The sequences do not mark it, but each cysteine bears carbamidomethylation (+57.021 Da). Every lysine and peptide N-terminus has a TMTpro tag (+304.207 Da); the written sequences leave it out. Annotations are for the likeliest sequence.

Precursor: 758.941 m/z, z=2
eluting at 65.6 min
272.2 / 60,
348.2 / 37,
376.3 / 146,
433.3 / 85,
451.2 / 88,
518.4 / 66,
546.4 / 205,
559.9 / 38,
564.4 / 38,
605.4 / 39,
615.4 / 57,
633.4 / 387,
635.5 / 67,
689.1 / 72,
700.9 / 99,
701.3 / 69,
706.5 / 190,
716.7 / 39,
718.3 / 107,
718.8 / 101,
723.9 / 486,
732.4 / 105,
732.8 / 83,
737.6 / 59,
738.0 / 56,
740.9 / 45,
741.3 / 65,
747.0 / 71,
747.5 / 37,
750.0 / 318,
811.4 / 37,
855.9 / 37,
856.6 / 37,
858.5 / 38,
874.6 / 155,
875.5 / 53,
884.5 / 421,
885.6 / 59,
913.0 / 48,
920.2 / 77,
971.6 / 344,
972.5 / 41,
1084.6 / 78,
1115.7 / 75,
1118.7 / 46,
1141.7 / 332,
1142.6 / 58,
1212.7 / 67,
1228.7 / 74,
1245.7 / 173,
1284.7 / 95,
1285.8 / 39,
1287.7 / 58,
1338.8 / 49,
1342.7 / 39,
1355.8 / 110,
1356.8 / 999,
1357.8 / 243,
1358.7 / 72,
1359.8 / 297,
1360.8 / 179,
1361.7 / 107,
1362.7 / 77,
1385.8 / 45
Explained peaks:
mz,ion
884.5,y10
971.6,y11
1084.6,y12
1141.7,y13
376.3,b1
433.3,b2
546.4,b3
633.4,b4
858.5,b7
1115.7,b10
1228.7,b11
1285.8,b12
1342.7,b13
272.2,y3-NH3
615.4,b4-H2O
518.4,a3
605.4,a4
750.0,parent-H2O^2
885.6,y10+i
972.5,y11+i
1142.6,y13+i
Plausible peptides:
1. AGLSPGAGSLIGGR [99%]
Observed mass: 1515.867 Da

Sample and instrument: Biological source: Streptomyces formicae. Conditions of this sample: material: whole-cell biomass; medium: SFM agar; time: 5 days growth. Proteolytic enzyme: trypsin. Instrument = Orbitrap Eclipse; fragmentation = CID. Fragment m/z values are accurate only to about 0.5.